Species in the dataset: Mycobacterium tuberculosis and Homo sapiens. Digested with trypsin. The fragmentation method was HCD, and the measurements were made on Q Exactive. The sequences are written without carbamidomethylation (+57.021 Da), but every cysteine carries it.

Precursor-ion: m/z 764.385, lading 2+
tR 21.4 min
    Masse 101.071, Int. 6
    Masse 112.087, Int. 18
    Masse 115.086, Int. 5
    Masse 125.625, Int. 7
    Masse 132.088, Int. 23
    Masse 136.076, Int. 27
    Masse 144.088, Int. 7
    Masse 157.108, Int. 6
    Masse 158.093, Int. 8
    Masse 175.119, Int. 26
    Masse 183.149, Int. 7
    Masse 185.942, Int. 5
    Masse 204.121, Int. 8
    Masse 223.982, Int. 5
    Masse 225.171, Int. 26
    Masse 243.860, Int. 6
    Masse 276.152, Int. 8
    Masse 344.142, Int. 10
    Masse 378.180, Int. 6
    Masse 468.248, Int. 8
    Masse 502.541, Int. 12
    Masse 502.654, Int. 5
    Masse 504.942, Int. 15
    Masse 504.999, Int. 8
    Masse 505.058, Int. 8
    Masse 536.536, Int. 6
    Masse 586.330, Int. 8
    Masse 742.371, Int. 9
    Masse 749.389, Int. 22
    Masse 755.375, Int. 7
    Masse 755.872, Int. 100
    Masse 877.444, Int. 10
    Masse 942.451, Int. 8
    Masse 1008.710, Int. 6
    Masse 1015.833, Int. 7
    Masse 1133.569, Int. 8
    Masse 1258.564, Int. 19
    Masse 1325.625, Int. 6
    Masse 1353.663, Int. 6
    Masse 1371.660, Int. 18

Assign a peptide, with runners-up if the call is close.
RISQTYQQQYGR
Confidence: confident

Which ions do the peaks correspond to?
ion	m/z
immonium Q	101.071
immonium R-NH3	112.087
immonium Y	136.076
y1-H2O	157.108
y1-NH3	158.093
y1	175.119
y3-NH3	378.180
b4-NH3	468.248
b5	586.330
b6	749.389
precursor-H2O^2+	755.375
precursor-NH3^2+	755.872
b7	877.444
y7	942.451
b9	1133.569
y10	1258.564
b11	1353.663
y11	1371.660

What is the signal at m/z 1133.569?
Peak at m/z 1133.569, assigned b9: the first 9 residues (RISQTYQQQ), charge 1+.

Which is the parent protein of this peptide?
Annexin A4 (ANXA4, P09525, Homo sapiens), residues 123 to 134.